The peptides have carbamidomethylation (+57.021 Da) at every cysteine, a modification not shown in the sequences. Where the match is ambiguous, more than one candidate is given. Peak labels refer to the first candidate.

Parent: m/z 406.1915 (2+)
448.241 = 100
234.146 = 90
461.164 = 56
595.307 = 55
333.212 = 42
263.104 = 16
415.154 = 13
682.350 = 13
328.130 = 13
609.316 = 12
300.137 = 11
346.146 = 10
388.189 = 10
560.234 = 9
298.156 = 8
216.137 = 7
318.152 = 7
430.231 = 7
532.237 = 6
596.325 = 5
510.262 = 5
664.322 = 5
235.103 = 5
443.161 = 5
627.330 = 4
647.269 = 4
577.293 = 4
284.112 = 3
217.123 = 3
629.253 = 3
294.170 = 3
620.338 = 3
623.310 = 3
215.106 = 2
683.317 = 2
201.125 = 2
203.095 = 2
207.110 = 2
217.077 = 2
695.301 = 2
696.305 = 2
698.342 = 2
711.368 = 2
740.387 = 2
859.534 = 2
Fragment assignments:
mz,ion
216.137,y2-H2O
234.146,y2
263.104,internal FD
298.156,y5(2+)
333.212,y3
346.146,b3-H2O
430.231,y4-H2O
448.241,y4
461.164,b4-H2O
560.234,b5-H2O
577.293,y5-H2O
595.307,y5
647.269,b6-H2O
664.322,y6-H2O
682.350,y6
Peptide call: ESFDVSK, 0.90
Mods: none; Explained intensity: 76%; Residues the ladder does not order: S6-K7

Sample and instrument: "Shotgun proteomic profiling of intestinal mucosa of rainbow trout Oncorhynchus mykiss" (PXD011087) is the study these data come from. Organism of origin: Oncorhynchus mykiss. Sample conditions: material: posterior intestinal mucosa; treatment: mock exposure (sterile tryptic soya broth); time: 3 days post exposure; extract: FASP tryptic digest. enzyme=trypsin. Spectrometer: TripleTOF 5600.